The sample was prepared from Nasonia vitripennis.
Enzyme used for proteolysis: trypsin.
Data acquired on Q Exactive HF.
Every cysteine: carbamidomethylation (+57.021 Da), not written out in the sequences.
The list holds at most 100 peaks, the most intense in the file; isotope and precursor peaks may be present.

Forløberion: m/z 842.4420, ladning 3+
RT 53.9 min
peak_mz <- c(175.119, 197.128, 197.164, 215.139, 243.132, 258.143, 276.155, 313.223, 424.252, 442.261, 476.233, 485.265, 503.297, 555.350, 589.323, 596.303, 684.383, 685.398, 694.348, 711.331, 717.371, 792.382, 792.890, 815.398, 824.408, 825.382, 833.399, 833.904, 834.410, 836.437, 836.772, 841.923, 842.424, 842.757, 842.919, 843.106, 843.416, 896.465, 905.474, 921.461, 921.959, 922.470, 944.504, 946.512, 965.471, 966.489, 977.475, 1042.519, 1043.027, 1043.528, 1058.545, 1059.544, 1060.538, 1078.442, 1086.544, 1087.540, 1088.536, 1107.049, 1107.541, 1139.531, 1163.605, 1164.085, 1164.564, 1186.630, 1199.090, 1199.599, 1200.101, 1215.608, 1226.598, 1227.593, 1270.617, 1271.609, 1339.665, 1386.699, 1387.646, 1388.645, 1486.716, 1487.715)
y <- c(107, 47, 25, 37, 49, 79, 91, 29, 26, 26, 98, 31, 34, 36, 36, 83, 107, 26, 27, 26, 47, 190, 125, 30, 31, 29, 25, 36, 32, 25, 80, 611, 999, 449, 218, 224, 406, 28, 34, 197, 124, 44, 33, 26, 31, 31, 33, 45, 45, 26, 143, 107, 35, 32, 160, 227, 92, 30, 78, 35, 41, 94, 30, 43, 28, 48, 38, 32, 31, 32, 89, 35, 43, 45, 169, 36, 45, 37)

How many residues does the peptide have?
It has 22 residues.

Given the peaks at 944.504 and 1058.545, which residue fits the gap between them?
Measured gap 114.041 versus residue mass 114.043: a match to asparagine (N).

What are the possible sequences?
KALELEPDNESLKNNLQIAEEK [99%]

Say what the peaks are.
258.143 -> y2-H2O | 276.155 -> y2 | 313.223 -> b3 | 424.252 -> b4-H2O | 442.261 -> b4 | 476.233 -> y4 | 555.350 -> b5 | 589.323 -> y5 | 684.383 -> b6 | 717.371 -> y6 | 836.437 -> parent-H2O+++ | 836.772 -> parent-NH3+++ | 896.465 -> b8 | 921.461 -> y16++ | 921.959 -> y16++ 13C | 944.504 -> y8 | 977.475 -> y17-NH3++ | 1042.519 -> y18++ | 1043.027 -> y18++ 13C | 1043.528 -> y18++ 13C2 | 1058.545 -> y9 | 1059.544 -> y9 13C | 1060.538 -> y9 13C2 | 1107.049 -> y19++ | 1139.531 -> b10 | 1163.605 -> y20++ | 1186.630 -> y10 | 1199.090 -> y21++ | 1199.599 -> y21++ 13C | 1200.101 -> y21++ 13C2 | 1226.598 -> b11 | 1227.593 -> b11 13C | 1339.665 -> b12